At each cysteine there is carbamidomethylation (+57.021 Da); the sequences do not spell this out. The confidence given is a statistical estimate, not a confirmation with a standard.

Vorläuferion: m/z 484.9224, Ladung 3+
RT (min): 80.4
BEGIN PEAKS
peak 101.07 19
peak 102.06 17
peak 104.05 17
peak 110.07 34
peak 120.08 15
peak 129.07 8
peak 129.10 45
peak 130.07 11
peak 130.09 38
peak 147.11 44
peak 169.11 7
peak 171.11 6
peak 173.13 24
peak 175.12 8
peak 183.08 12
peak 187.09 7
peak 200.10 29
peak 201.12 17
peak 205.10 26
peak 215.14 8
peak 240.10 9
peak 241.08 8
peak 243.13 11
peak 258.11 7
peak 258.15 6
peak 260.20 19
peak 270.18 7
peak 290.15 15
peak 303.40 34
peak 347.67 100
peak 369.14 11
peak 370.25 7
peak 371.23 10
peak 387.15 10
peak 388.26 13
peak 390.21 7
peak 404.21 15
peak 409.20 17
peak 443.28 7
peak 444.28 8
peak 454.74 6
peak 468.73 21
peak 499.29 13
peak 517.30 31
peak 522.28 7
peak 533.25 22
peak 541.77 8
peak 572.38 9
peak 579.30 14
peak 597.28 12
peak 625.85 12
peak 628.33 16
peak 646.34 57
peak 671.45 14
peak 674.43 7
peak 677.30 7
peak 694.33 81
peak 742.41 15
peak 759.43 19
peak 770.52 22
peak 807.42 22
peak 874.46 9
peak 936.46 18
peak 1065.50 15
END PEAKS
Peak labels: [(147.11, "y1 +K"), (260.20, "y2 +L"), (388.26, "y3 +Q"), (517.30, "y4 +E"), (646.34, "y5 +E"), (759.43, "y6 +L"), (874.46, "y7 +D"), (409.20, "b3 +HRD"), (205.10, "b3 2+"), (522.28, "b4 +L"), (579.30, "b5 +G"), (290.15, "b5 2+"), (694.33, "b6 +D"), (347.67, "b6 2+"), (807.42, "b7 +L"), (404.21, "b7 2+"), (936.46, "b8 +E"), (468.73, "b8 2+"), (1065.50, "b9 +E"), (533.25, "b9 2+"), (597.28, "b10 2+ +Q"), (129.10, "y1-H2O"), (130.09, "y1-NH3"), (370.25, "y3-H2O"), (371.23, "y3-NH3"), (499.29, "y4-H2O"), (628.33, "y5-H2O"), (677.30, "b6-NH3"), (171.11, "internal LG"), (215.14, "internal LE-CO"), (240.10, "internal EQ-H2O"), (243.13, "internal LE"), (258.11, "internal EQ"), (369.14, "internal EEQ-H2O"), (387.15, "internal EEQ"), (101.07, "Q immonium"), (102.06, "E immonium"), (110.07, "H immonium")]
Peptide call: HRDLGDLEEQLK
Chance of being right: 0.99
Mods: none
Chemical formula: C61H101N19O22
Theoretical neutral mass: 1451.7369 Da
Error: +5.9 ppm
Matched intensity: 72%
Source protein: 2-amino-3-ketobutyrate coenzyme A ligase, mitochondrial (Gcat, Q9VTN9)
Protein positions: 177-188
Organism: Drosophila melanogaster

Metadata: Material from Drosophila melanogaster was analysed. Protein cleavage by trypsin. Acquired with HCD fragmentation.